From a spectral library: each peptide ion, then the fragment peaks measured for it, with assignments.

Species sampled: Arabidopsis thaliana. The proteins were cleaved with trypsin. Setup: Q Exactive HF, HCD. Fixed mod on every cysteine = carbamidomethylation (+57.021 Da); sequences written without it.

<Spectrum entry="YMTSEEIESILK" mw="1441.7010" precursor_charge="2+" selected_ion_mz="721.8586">
<peak_mz>102.055 104.053 110.072 120.081 129.102 130.087 136.076 143.118 147.113 159.092 175.119 199.180 201.123 219.113 227.175 229.118 233.095 233.165 249.123 260.197 267.116 277.119 295.111 301.956 358.162 396.160 460.311 471.245 472.246 473.248 589.355 688.356 702.441 712.849 831.485 960.520 984.484 1047.558 1148.607 1279.637</peak_mz>
<relInt>7 5 10 23 11 3 47 7 14 7 11 3 3 67 3 7 6 3 6 10 100 3 35 9 13 7 15 3 3 3 10 4 11 7 16 11 3 24 58 3</relInt>
<label>"imm. E" "imm. M" "" "" "y1-H2O" "y1-NH3" "imm. Y" "" "y1" "" "" "internal-IL-CO" "internal-SI" "" "internal-IL" "" "internal-MT" "" "" "y2" "a2" "" "b2" "" "" "b3" "y4" "" "" "" "y5" "" "y6" "prec-H2O^2" "y7" "y8" "" "y9" "y10" "y11"</label>
</Spectrum>
How sure: very high, 99%

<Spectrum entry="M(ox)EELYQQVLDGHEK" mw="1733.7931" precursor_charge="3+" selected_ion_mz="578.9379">
<peak_mz>101.071 102.055 110.072 120.081 129.102 130.086 136.076 147.113 159.092 175.119 183.114 240.097 243.134 249.159 258.145 276.155 277.086 277.154 286.140 292.131 301.973 303.147 345.224 352.908 406.128 470.237 519.210 585.262 618.276 682.276 698.347 719.333 758.064 797.413 810.329 844.455 880.447 908.449 1030.536 1500.702</peak_mz>
<relInt>30 9 31 38 30 9 100 18 18 23 9 8 6 30 6 6 8 9 8 6 33 6 9 36 28 30 31 27 7 8 49 6 6 23 6 18 18 7 7 5</relInt>
<label>"imm. Q" "imm. E" "imm. H" "" "y1-H2O" "y1-NH3" "imm. Y" "y1" "" "" "" "" "internal-EL" "internal-LY-CO" "y2-H2O" "y2" "b2" "internal-LY" "internal-LDG" "internal-YQ" "" "" "" "" "b3" "y4" "b4" "y5" "b5-CH4SO" "b5" "y6" "" "" "y7" "b6" "" "" "y8-NH3" "" ""</label>
</Spectrum>
How sure: very high, 99%

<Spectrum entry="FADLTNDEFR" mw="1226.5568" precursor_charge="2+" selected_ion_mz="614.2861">
<peak_mz>103.055 110.072 112.158 120.081 129.103 130.086 136.076 147.113 175.119 187.070 191.118 201.123 215.138 217.097 219.113 229.118 235.107 246.124 262.156 263.102 274.118 301.976 305.183 322.187 334.139 419.227 451.230 557.247 566.260 663.277 680.300 781.348 786.378 894.431 954.450 964.431 991.452 992.442 1009.458 1080.495</peak_mz>
<relInt>3 3 2 100 3 2 10 2 8 1 41 8 3 3 26 2 5 3 2 4 2 3 2 9 45 5 8 2 5 2 18 42 2 18 4 2 2 3 39 11</relInt>
<label>"" "" "" "imm. F" "" "" "" "" "y1" "internal-AD" "a2" "internal-DL-CO" "internal-LT" "" "b2" "internal-DL" "" "" "" "" "" "" "" "y2" "b3" "" "y3" "" "y4" "y5-NH3" "y5" "y6" "" "y7" "" "" "y8-H2O" "" "y8" "y9"</label>
</Spectrum>
How sure: very high, 99%